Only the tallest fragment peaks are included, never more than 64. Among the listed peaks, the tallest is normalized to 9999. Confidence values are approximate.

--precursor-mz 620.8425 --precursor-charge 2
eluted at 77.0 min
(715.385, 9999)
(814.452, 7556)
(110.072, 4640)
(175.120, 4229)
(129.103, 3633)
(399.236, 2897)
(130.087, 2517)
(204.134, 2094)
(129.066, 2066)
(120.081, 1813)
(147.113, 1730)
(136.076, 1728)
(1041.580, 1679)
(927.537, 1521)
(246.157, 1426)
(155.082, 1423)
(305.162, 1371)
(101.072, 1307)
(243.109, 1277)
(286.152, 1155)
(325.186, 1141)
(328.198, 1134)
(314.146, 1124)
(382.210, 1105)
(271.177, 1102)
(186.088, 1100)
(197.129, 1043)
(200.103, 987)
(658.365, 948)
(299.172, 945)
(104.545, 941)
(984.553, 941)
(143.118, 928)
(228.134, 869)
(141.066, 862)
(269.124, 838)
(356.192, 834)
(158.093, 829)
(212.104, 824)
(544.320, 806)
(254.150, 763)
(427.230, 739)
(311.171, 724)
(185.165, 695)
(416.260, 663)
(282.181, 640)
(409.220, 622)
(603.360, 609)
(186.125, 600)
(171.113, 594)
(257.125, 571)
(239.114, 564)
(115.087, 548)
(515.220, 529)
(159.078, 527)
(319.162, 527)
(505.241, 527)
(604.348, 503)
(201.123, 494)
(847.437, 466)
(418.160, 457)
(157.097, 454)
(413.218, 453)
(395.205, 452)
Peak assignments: [(175.120, "y1 +R"), (246.157, "y2 +A"), (416.260, "y4 +AV"), (544.320, "y5 +Q"), (658.365, "y6 +N"), (715.385, "y7 +G"), (814.452, "y8 +V"), (927.537, "y9 +L"), (984.553, "y10 +G"), (1041.580, "y11 +G"), (129.066, "b2 +AG"), (200.103, "b3 +A"), (257.125, "b4 +G"), (314.146, "b5 +G"), (427.230, "b6 +L"), (158.093, "y1-NH3"), (328.198, "y3-NH3"), (399.236, "y4-NH3"), (239.114, "b4-H2O"), (409.220, "b6-H2O"), (101.072, "a2"), (286.152, "a5"), (129.103, "internal VG-CO"), (143.118, "internal GL-CO"), (157.097, "internal VG"), (171.113, "internal GL"), (186.088, "internal GAG"), (228.134, "internal GGL"), (243.109, "internal NQ"), (299.172, "internal QAV")]
Peptide call: AGAGGLVGNQAVAR
Probability correct: 0.99
Runners-up: nothing close
Formula: C51H89N19O17 | Calculated monoisotopic mass: 1239.6684 Da | Precursor mass error: +1.7 ppm | Intensity explained: 60% | Bond coverage: 11 of 13 | Protein match: Tripartite tricarboxylate transporter family receptor (L490_0497, A0ABR4R776) | Precursor neutral mass: 1239.670 Da | Order not shown by the fragments: A1-G2, A11-V12

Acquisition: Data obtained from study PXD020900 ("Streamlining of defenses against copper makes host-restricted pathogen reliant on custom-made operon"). The specimen is from Bordetella bronchiseptica. Digestion of the proteins employed trypsin. Tandem mass spectra were obtained on Q Exactive.